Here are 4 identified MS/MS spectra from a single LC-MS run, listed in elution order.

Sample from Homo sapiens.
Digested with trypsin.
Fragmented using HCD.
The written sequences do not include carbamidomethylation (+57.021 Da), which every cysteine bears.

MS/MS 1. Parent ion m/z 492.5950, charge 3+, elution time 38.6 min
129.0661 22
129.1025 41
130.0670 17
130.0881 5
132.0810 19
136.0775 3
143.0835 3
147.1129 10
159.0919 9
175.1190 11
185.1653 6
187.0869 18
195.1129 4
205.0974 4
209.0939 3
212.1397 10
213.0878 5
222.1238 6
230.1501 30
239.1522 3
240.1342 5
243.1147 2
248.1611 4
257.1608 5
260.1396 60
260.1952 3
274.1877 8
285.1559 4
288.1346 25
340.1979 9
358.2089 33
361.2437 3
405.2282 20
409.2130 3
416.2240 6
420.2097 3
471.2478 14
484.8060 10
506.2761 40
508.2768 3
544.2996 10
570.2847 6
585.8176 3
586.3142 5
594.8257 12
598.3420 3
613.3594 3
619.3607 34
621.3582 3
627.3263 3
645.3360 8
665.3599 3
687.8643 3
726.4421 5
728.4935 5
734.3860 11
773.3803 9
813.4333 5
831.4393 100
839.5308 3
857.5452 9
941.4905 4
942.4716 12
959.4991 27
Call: TWTKQPDLTMVR (99%)
Intensity explained: 68%; Order not fixed by the main ion series: none
Identified fragments: 175.12 = y1 | 274.19 = y2 | 405.23 = y3 | 506.28 = y4 | 619.36 = y5 | 734.39 = y6 | 831.44 = y7 | 416.22 = y7++ | 959.50 = y8 | 544.30 = y9++ | 594.83 = y10++ | 687.86 = y11++ | 288.13 = b2 | 645.34 = b5 | 257.16 = y2-NH3 | 813.43 = y7-H2O | 941.49 = y8-H2O | 942.47 = y8-NH3 | 471.25 = y8-H2O++ | 585.82 = y10-H2O++ | 586.31 = y10-NH3++ | 627.33 = b5-H2O | 420.21 = b7-H2O++ | 260.14 = a2 | 212.14 = internal-TK-H2O | 213.09 = internal-PD | 230.15 = internal-TK | 340.20 = internal-TKQ-H2O | 358.21 = internal-TKQ | 159.09 = imm(W)

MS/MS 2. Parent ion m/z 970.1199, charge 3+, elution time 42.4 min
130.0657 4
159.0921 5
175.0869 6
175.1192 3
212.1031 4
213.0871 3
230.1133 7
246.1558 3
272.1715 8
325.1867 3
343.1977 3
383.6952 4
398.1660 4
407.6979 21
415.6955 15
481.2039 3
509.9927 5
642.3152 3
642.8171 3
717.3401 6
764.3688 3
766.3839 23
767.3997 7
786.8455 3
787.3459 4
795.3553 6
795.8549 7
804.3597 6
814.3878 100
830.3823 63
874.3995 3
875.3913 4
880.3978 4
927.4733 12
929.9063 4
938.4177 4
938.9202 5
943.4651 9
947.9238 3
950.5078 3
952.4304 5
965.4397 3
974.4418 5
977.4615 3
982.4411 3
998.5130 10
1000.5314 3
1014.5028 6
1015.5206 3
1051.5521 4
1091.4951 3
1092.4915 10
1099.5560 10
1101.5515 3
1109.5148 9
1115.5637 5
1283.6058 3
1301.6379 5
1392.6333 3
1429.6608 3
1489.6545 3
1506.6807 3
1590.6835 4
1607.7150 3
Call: QTLSSGEKYDPDANTWTALPPM[Oxidation]NEAR (90%)
Intensity explained: 75%; Order not fixed by the main ion series: Q1-T2, S4-D10, P11-A13, P20-E24
Identified fragments: 175.12 = y1 | 246.16 = y2 | 830.38 = y7 | 415.70 = y7++ | 943.47 = y8 | 1014.50 = y9 | 1115.56 = y10 | 1301.64 = y11 | 230.11 = b2 | 343.20 = b3 | 1109.51 = b10 | 1392.63 = b13 | 1506.68 = b14 | 1607.72 = b15 | 804.36 = b15++ | 947.92 = b17++ | 766.38 = y7-CH4SO | 383.70 = y7-CH4SO++ | 950.51 = y9-CH4SO | 1051.55 = y10-CH4SO | 1283.61 = y11-H2O | 642.32 = y11-H2O++ | 212.10 = b2-H2O | 213.09 = b2-NH3 | 325.19 = b3-H2O | 814.39 = b8-NH3 | 407.70 = b8-NH3++ | 977.46 = b9-NH3 | 1091.50 = b10-H2O | 1092.49 = b10-NH3 | 1489.65 = b14-NH3 | 1590.68 = b15-NH3 | 795.36 = b15-H2O++ | 795.85 = b15-NH3++ | 938.92 = b17-H2O++ | 974.44 = b18-H2O++ | 398.17 = internal-PDAN | 159.09 = imm(W) | 642.82 = y11-H2O++ isotope

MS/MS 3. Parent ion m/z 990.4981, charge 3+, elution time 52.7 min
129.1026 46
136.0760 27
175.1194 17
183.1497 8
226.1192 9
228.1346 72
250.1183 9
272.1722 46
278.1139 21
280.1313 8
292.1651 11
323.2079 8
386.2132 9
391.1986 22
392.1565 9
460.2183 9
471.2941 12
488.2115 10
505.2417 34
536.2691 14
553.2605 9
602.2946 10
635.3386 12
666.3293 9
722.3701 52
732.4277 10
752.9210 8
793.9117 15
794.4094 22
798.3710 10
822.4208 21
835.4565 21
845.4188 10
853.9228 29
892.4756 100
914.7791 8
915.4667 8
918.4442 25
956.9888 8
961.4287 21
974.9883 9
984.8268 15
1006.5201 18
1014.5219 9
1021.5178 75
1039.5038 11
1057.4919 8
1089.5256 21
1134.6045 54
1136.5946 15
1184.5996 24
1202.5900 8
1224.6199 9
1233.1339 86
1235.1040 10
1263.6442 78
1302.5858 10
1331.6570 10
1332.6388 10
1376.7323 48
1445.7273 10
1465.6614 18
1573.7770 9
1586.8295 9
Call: LNYNPPKDDGSTYKIELEGISVMVMR (99%)
Intensity explained: 71%; Order not fixed by the main ion series: L1-N2, P6-D8, G10-Y13, M23-M25
Identified fragments: 175.12 = y1 | 536.27 = y4 | 635.34 = y5 | 722.37 = y6 | 835.46 = y7 | 892.48 = y8 | 1021.52 = y9 | 1134.60 = y10 | 1263.64 = y11 | 1376.73 = y12 | 752.92 = y13++ | 1014.52 = y18++ | 1184.60 = y21++ | 1233.13 = y22++ | 228.13 = b2 | 391.20 = b3 | 505.24 = b4 | 602.29 = b5 | 1057.49 = b9 | 1465.66 = b13 | 853.92 = b15++ | 918.44 = b16++ | 974.99 = b17++ | 1039.50 = b18++ | 1224.62 = y22-NH3++ | 488.21 = b4-NH3 | 845.42 = b15-NH3++ | 984.83 = prec-NH3+++ | 250.12 = internal-NY-CO | 278.11 = internal-NY | 292.17 = internal-YK | 323.21 = internal-PPK | 392.16 = internal-NYN | 553.26 = internal-PPKDD | 136.08 = imm(Y)

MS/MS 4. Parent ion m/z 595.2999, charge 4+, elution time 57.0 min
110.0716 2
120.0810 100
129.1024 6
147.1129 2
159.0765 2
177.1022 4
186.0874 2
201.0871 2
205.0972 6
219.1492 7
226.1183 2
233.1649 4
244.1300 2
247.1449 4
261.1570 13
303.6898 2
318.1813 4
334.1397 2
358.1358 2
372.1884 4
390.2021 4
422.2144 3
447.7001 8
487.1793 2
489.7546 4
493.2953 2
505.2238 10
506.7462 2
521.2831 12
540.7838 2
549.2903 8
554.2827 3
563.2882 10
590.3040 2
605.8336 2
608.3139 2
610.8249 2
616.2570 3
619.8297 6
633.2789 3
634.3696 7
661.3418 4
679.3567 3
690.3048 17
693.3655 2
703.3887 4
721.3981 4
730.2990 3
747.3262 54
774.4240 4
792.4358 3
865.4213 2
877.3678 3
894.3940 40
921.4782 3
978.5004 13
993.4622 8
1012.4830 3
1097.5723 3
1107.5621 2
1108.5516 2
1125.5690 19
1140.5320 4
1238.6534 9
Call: INHGVLSAEGFLFVFGGQDENK (99%)
Intensity explained: 92%; Order not fixed by the main ion series: I1-G4
Identified fragments: 147.11 = y1 | 261.16 = y2 | 390.20 = y3 | 505.22 = y4 | 633.28 = y5 | 690.30 = y6 | 747.33 = y7 | 894.39 = y8 | 447.70 = y8++ | 993.46 = y9 | 1140.53 = y10 | 422.21 = b4 | 521.28 = b5 | 634.37 = b6 | 721.40 = b7 | 792.44 = b8 | 921.48 = b9 | 978.50 = b10 | 489.75 = b10++ | 1125.57 = b11 | 563.29 = b11++ | 1238.65 = b12 | 619.83 = b12++ | 693.37 = b13++ | 129.10 = y1-H2O | 244.13 = y2-NH3 | 372.19 = y3-H2O | 616.26 = y5-NH3 | 730.30 = y7-NH3 | 877.37 = y8-NH3 | 703.39 = b7-H2O | 774.42 = b8-H2O | 1107.56 = b11-H2O | 1108.55 = b11-NH3 | 554.28 = b11-H2O++ | 610.82 = b12-H2O++ | 1097.57 = a11 | 159.08 = internal-SA | 177.10 = internal-GF-CO | 186.09 = internal-GQ | 201.09 = internal-AE | 205.10 = internal-GF | 219.15 = internal-FV-CO | 247.14 = internal-FV | 318.18 = internal-GFL | 334.14 = internal-EGF | 358.14 = internal-GGQD | 487.18 = internal-QDEN | 110.07 = imm(H) | 120.08 = imm(F)